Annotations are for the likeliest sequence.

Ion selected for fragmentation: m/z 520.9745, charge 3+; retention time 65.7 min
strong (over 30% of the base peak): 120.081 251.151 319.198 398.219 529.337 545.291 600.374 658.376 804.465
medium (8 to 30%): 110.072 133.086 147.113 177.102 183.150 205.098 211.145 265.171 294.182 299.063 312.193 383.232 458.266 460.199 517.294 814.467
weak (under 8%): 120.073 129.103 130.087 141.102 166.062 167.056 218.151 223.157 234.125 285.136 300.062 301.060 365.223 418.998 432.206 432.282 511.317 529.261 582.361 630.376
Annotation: 110.07 imm H, 120.08 imm F, 129.10 y1-H2O, 130.09 y1-NH3, 147.11 y1, 177.10 internal-GF-CO, 183.15 internal-PL-CO, 205.10 internal-GF, 211.15 internal-PL, 218.15 y2, 223.16 a2, 251.15 b2, 265.17 y5++, 285.14 internal-HF, 294.18 internal-PLT-H2O, 312.19 internal-PLT, 319.20 y3, 365.22 y7-H2O++, 383.23 internal-APLT, 398.22 b3, 432.21 internal-HFF, 432.28 y4, 517.29 a4, 529.34 y5, 545.29 b4, 582.36 y6-H2O, 600.37 y6, 630.38 a5, 658.38 b5, 804.47 y8, 814.47 b7
Interpretation: LHFFLVGFAPLTAK (near certain)
Mods: none | Calculated mass: 1559.8864 Da | Mass error: +9.8 ppm | Matched intensity: 89% | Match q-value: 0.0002 | Precursor neutral mass: 1559.902 Da | Residues the ladder does not order: L1-H2

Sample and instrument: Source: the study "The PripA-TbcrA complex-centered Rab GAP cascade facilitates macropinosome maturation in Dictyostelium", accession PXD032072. The sample is from Dictyostelium discoideum. Cleaved with trypsin. The fragmentation method was HCD, and the measurements were made on Q Exactive.